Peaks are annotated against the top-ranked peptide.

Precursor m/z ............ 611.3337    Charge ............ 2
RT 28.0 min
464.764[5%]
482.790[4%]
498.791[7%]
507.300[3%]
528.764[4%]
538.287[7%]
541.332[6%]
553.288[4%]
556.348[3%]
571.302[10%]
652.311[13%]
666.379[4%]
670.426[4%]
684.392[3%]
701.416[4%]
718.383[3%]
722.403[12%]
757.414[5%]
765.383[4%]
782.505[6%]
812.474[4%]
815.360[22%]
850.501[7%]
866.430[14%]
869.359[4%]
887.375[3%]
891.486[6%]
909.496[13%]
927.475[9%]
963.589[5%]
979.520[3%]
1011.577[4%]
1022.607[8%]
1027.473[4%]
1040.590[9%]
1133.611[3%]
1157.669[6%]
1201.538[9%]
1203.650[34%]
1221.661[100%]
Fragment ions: {"y4": 538.29, "y6": 722.40, "y7": 850.50, "y8": 963.59, "b5": 571.30, "b6": 684.39, "b7": 812.47, "b9": 1040.59, "b5-18": 553.29, "b6-18": 666.38, "b8-18": 909.50, "b9-18": 1022.61, "p": 1221.66}
Possible sequences:
#1 EELKALKDLY: 99%
Modifications: none
Formula: C56H92N12O18
Calculated monoisotopic mass: 1220.6653 Da
Bond coverage: 7 of 9
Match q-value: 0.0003
From protein: Cyclic AMP-responsive element-binding protein 1 (CREB1, P16220)
Position in protein: 313-322
Organism: Homo sapiens
Precursor neutral mass: 1220.653 Da

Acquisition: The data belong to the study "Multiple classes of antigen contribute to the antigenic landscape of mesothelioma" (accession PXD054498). The sample was taken from Homo sapiens. These are peptides measured without any protease digest. Which instrument? Bruker Daltonics timsTOF series.